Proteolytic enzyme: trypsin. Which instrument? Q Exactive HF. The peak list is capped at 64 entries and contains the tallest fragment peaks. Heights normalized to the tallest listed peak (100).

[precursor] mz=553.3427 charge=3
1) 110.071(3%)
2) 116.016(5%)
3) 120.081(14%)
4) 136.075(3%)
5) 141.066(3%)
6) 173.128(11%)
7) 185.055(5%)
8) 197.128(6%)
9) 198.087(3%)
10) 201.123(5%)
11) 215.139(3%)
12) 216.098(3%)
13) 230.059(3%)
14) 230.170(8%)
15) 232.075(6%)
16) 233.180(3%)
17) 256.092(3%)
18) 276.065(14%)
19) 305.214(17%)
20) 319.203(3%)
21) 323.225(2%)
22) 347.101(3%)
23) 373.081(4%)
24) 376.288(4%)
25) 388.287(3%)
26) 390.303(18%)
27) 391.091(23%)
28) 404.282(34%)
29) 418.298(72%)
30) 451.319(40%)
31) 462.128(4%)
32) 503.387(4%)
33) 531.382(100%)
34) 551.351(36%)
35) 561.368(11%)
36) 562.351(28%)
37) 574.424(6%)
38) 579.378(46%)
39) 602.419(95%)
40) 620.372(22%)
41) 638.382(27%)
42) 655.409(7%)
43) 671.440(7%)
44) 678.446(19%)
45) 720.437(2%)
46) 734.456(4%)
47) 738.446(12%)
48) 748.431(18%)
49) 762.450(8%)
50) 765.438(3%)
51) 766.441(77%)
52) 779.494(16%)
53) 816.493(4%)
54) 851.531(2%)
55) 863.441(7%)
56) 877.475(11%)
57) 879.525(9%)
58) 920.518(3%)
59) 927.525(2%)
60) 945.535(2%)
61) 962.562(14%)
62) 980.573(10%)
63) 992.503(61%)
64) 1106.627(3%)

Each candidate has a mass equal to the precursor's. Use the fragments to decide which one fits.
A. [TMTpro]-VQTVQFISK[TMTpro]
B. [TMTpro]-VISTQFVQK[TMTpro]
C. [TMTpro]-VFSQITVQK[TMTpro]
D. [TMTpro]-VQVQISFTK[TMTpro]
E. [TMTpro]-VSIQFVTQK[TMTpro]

[TMTpro]-VFSQITVQK[TMTpro], option C.

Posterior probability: 0.99
Assigned peaks: 451.319 (y1) | 579.378 (y2) | 678.446 (y3) | 779.494 (y4) | 404.282 (b1) | 551.351 (b2) | 638.382 (b3) | 766.441 (b4) | 879.525 (b5) | 980.573 (b6) | 561.368 (y2-18) | 562.351 (y2-17) | 620.372 (b3-18) | 748.431 (b4-18) | 962.562 (b6-18) | 376.288 (a1) | 738.446 (a4) | 851.531 (a5) | 173.128 (internal TV-28) | 197.128 (internal IT-18) | 198.087 (internal SQ-18) | 201.123 (internal TV) | 215.139 (internal IT) | 216.098 (internal SQ) | 120.081 (F immonium) | 305.214 (tag ion)